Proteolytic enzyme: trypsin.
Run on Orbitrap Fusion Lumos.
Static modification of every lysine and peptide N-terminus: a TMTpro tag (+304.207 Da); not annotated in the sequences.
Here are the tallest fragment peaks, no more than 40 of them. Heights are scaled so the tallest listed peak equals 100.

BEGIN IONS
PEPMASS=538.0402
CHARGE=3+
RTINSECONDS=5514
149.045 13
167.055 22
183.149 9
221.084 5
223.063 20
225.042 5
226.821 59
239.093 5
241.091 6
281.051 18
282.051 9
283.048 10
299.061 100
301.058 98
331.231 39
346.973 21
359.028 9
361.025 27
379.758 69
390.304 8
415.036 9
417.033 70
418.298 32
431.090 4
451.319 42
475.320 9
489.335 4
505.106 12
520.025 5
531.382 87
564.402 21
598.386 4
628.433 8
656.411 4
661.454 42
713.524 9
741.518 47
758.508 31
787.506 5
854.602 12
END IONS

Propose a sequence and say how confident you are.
{"LLPILPPLK": "very high"}

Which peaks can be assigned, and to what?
{"y1 +K": 451.319, "y2 +L": 564.402, "y3 +P": 661.454, "y3^2": 331.231, "y4 +P": 758.508, "y4^2": 379.758, "b1 +L": 418.298, "b2 +L": 531.382, "b3 +P": 628.433, "b4 +I": 741.518, "b5 +L": 854.602, "a1": 390.304, "a4": 713.524}